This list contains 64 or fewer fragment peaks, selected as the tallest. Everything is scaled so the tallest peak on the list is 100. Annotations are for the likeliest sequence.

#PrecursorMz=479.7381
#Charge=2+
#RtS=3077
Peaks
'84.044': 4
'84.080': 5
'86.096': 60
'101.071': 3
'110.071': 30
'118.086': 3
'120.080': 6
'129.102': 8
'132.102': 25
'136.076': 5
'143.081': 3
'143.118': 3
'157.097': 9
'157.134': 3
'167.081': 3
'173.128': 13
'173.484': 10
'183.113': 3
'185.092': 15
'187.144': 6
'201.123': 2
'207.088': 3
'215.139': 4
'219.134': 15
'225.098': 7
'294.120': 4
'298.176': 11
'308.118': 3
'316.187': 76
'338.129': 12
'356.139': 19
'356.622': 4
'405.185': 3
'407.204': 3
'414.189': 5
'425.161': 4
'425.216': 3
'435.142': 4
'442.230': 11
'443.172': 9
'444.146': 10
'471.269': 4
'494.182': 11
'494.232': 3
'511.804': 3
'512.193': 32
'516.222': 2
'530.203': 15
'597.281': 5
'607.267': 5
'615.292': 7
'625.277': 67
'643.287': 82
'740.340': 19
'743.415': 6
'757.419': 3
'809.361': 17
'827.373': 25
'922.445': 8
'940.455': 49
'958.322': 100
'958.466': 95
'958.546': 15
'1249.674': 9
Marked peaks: y1+ +I = 132.102 | y2+ +S = 219.134 | y3+ +P = 316.187 | b3+ +SMH = 356.139 | b4+ +S = 443.172 | b5+ +S = 530.203 | b6+ +I = 643.287 | b7+ +P = 740.340 | b8+ +S = 827.373 | b8++ = 414.189 | y2-H2O+ = 201.123 | y3-H2O+ = 298.176 | b3-H2O+ = 338.129 | b4-H2O+ = 425.161 | b5-H2O+ = 512.193 | b6-H2O+ = 625.277 | b8-H2O+ = 809.361 | b8-H2O++ = 405.185 | a6+ = 615.292 | parent+ = 958.466 | PS-CO internal = 157.097 | PS-H2O internal = 167.081 | PS internal = 185.092 | HS-H2O internal = 207.088 | HS internal = 225.098 | HSSI internal = 425.216 | immonium L/I = 86.096 | immonium H = 110.071
Candidates: {"SMHSSIPSI": 0.98}
Elemental formula: C40H67N11O14S
Calculated monoisotopic mass: 957.4590 Da
Backbone bonds with an ion: 6 of 8
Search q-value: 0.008
Source protein: Polyhomeotic-like protein 3 (PHC3, Q8NDX5)
Residues the ladder does not order: S1-H3

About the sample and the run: This sample is of Homo sapiens origin. Experimental condition: run type: fraction series; strain: SK-N-MC expressing HLA-A*02:01; material: cells; health: Ewing sarcoma; treatment: untreated; extract: HLA class I peptides (bb7.2 immunoprecipitation); fraction: 9. The peptides were analyzed without enzymatic digestion. Mass spectrometer used: Orbitrap Fusion.